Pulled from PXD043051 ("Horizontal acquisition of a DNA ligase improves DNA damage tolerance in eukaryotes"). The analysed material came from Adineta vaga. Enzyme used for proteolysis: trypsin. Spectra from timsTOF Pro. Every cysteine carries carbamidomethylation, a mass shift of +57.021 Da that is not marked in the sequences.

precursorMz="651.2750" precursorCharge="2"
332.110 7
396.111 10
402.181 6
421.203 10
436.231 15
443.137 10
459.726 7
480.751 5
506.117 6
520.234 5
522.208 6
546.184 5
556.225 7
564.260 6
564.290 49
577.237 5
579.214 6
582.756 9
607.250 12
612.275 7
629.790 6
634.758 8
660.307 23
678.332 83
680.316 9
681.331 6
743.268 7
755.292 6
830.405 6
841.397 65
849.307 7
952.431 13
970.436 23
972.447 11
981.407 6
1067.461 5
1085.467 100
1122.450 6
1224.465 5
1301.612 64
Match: SEDEYNQFNR
Confidence: 0.99
Mods: none; Calculated monoisotopic mass: 1300.5320 Da; Matched intensity: 58%; Cleavages seen: 6 of 9; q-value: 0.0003; Order not fixed by the main ion series: S1-E2, F8-R10
Identified fragments: [(436.23, "y3"), (564.29, "y4"), (678.33, "y5"), (841.40, "y6"), (421.20, "y6++"), (970.44, "y7"), (1085.47, "y8"), (332.11, "b3"), (952.43, "y7-H2O"), (1067.46, "y8-H2O"), (443.14, "b4-H2O")]